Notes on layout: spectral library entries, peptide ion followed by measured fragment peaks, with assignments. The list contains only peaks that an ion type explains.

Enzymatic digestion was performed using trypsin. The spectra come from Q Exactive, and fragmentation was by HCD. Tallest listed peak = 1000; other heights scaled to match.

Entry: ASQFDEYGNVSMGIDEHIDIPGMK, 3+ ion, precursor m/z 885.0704
[198.087:59] <internal-SQ-H2O>
[216.098:135] <internal-SQ>
[245.077:180] <internal-DE>
[261.124:60] <y2-NH3>
[263.102:110] <internal-FD>
[269.124:218] <b3-H2O>
[278.153:71] <y2>
[286.122:76] <internal-PGM>
[287.135:162] <b3>
[335.135:126] <internal-YGN>
[335.175:83] <y3>
[374.135:58] <internal-FDE-H2O>
[391.161:78] <internal-QFD>
[392.145:96] <internal-FDE>
[432.228:1000] <y4>
[434.202:102] <b4>
[545.312:206] <y5>
[549.232:60] <b5>
[660.339:166] <y6>
[662.830:61] <y12 2+>
[771.867:137] <y14 2+>
[772.369:154] <y14 2+ iso1>
[773.425:83] <y7>
[906.939:107] <y17 2+>
[907.437:149] <y17 2+ iso1>
[910.481:110] <y8>
[988.470:63] <y18 2+>
[1039.527:67] <y9>
[1154.548:168] <y10>
[1267.638:62] <y11>
[1324.657:201] <y12>
[1455.695:82] <y13>
[1456.702:98] <y13 iso1>
[1542.728:182] <y14>
[1543.738:193] <y14 iso1>
P(correct): 99%

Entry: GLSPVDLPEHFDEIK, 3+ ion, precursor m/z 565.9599
[120.081:147] <imm F>
[129.102:269] <y1-H2O>
[130.086:209] <y1-NH3>
[143.118:1000] <a2>
[147.113:322] <y1>
[157.097:219] <internal-SP-CO>
[167.081:53] <internal-SP-H2O>
[169.133:456] <internal-PV-CO>
[171.113:482] <b2>
[173.128:72] <internal-LS-CO>
[185.092:198] <internal-SP>
[187.107:62] <internal-VD-CO>
[197.128:232] <internal-PV>
[199.108:62] <internal-PE-CO>
[201.123:237] <internal-LS>
[215.103:70] <internal-VD>
[215.139:102] <internal-EI-CO>
[227.103:69] <internal-PE>
[240.134:52] <b3-H2O>
[243.134:54] <internal-EI>
[258.145:135] <b3>
[260.197:329] <y2>
[266.150:77] <internal-SPV-H2O>
[284.161:56] <internal-SPV>
[312.155:521] <internal-PVD>
[371.229:74] <y3-H2O>
[389.239:64] <y3>
[394.701:116] <y6 2+>
[397.245:102] <internal-LSPV>
[399.187:192] <internal-SPVD>
[425.239:98] <internal-PVDL>
[480.245:280] <y12 3+>
[504.267:77] <y4>
[507.748:521] <y8 2+>
[564.289:174] <y9 2+>
[621.804:202] <y10 2+>
[626.258:103] <internal-PEHFD>
[651.334:196] <y5>
[671.339:123] <y11 2+>
[719.865:106] <y12 2+>
[755.300:186] <internal-PEHFDE>
[788.393:176] <y6>
[917.436:92] <y7>
[1014.489:620] <y8>
[1127.576:89] <y9>
[1242.602:169] <y10>
P(correct): 99%

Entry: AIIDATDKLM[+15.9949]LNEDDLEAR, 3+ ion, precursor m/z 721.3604
[157.133:1000] <a2>
[159.076:44] <internal-DA-CO>
[175.119:105] <y1>
[185.128:531] <b2>
[187.071:62] <internal-DA>
[201.123:116] <internal-ID-CO>
[229.118:194] <internal-ID>
[244.129:109] <internal-DK>
[246.156:313] <y2>
[270.108:56] <internal-DAT-H2O>
[288.119:50] <internal-DAT>
[298.212:49] <b3>
[300.155:92] <internal-IDA>
[345.176:51] <internal-TDK>
[375.198:82] <y3>
[403.145:48] <internal-DATD>
[488.282:259] <y4>
[603.310:191] <y5>
[699.864:45] <y12-CH4SO 2+>
[718.334:198] <y6>
[731.863:76] <y12 2+>
[789.370:48] <y13 2+>
[789.878:57] <y13 2+ iso1>
[839.900:71] <y14 2+>
[843.420:62] <y15-CH4SO 2+>
[847.374:173] <y7>
[875.419:97] <y15 2+>
[875.920:138] <y15 2+ iso1>
[900.933:108] <y16-CH4SO 2+>
[901.434:146] <y16-CH4SO 2+ iso1>
[924.426:58] <y16-NH3 2+>
[932.932:181] <y16 2+>
[957.476:93] <y17-CH4SO 2+>
[957.977:125] <y17-CH4SO 2+ iso1>
[961.420:287] <y8>
[989.474:124] <y17 2+>
[989.976:184] <y17 2+ iso1>
[1074.505:265] <y9>
[1157.543:264] <y10-CH4SO>
[1221.541:152] <y10>
[1270.627:169] <y11-CH4SO>
[1334.625:123] <y11>
P(correct): 99%

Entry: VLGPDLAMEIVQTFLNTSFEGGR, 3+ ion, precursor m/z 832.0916
[175.119:222] <y1>
[185.165:162] <a2>
[232.140:422] <y2>
[270.109:728] <internal-GPD>
[289.162:224] <y3>
[454.268:136] <a5>
[482.260:336] <b5>
[565.273:377] <y5>
[652.305:687] <y6>
[753.354:639] <y7>
[850.375:142] <y8-NH3>
[867.396:1000] <y8>
[926.468:777] <b9>
[980.485:744] <y9>
[1039.547:209] <b10>
[1127.549:471] <y10>
[1128.552:491] <y10 iso1>
[1228.593:402] <y11>
[1356.664:362] <y12>
P(correct): 99%

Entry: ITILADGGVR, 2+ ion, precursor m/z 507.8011
[72.081:53] <imm V>
[74.061:31] <imm T>
[86.097:1000] <imm L/I>
[158.092:17] <y1-NH3>
[175.119:61] <y1>
[185.128:16] <internal-LA>
[187.144:279] <a2>
[197.128:117] <b2-H2O>
[199.180:130] <internal-IL-CO>
[215.139:207] <b2>
[227.175:60] <internal-IL>
[257.161:12] <y2-NH3>
[310.212:164] <b3-H2O>
[328.223:36] <b3>
[371.203:14] <y4-NH3>
[388.230:237] <y4>
[503.257:91] <y5>
[574.294:286] <y6>
[687.377:305] <y7>
[800.462:171] <y8>
[901.508:42] <y9>
P(correct): 99%